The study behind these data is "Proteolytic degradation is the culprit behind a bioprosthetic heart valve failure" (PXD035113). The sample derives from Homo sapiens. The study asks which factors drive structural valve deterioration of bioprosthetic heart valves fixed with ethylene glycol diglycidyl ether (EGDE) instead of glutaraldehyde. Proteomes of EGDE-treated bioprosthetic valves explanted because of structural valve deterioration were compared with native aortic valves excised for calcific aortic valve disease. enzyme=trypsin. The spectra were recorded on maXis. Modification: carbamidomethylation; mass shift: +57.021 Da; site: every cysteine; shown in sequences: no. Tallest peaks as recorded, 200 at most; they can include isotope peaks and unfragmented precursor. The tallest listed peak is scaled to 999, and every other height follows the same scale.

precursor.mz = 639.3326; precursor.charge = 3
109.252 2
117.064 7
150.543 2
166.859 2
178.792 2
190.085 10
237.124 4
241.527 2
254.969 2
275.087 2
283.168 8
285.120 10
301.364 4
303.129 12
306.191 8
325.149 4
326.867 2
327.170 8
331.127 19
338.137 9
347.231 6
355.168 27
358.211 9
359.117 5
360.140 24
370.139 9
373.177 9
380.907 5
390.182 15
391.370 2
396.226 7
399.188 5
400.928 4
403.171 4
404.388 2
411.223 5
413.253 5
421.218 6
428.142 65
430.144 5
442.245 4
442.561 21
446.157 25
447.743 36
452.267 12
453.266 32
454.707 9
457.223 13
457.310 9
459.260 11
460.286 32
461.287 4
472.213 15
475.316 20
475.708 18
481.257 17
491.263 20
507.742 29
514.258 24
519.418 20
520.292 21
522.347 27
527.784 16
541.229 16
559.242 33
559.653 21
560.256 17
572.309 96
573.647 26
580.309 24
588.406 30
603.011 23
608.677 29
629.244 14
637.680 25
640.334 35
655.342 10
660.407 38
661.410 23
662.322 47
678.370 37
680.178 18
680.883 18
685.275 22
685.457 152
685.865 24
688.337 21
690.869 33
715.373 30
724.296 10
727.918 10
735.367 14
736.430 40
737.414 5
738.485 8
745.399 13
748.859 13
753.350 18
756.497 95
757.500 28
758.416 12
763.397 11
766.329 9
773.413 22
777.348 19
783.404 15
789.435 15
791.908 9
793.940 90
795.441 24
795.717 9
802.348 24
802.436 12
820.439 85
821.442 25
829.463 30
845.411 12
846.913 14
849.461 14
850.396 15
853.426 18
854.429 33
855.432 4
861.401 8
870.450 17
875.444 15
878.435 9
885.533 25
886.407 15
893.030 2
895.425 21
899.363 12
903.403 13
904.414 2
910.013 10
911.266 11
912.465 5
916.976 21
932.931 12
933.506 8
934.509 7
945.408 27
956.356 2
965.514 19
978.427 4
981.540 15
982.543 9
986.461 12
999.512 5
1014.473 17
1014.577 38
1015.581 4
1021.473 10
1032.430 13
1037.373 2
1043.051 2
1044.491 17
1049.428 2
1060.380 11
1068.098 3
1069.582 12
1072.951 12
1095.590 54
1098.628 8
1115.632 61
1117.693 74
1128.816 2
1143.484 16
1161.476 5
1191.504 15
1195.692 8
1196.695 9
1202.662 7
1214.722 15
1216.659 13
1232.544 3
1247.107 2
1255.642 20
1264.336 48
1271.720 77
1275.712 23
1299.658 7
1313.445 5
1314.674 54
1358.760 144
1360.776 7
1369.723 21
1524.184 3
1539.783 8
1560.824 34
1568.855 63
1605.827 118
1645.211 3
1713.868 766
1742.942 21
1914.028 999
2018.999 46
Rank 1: SNGADLSGVTEEAPLKLSK (90%)
Calculated mass: 1914.9898 Da
Precursor error: -7.2 ppm
Matched intensity: 23%
Cleavages seen: 15 of 18
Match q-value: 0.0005
Protein match: Alpha-1-antitrypsin (SERPINA1, P01009)
Position in protein: 337-355
Precursor neutral mass: 1914.976 Da
Cleavage: one end was not made by the enzyme
Annotation: y3 347.231, internal TEE 360.140, internal EAPL 411.223, b5-NH3 428.142, y4-H2O 457.310, y4 475.316, b6-NH3 541.229, y17^3 572.309, y5 588.406, b8-NH3 685.275, y6 685.457, y14-NH3^2 727.918, y14^2 736.430, y7-H2O 738.485, y7 756.497, y7+i 757.500, y15^2 793.940, y16-H2O^2 820.439, y16^2 829.463, y17-NH3^2 849.461, y8 885.533, y9 1014.577, y9+i 1015.581, y10 1115.632, b12-NH3 1143.484, y11-H2O 1196.695, y11 1214.722, y12 1271.720, y13 1358.760, y15-H2O 1568.855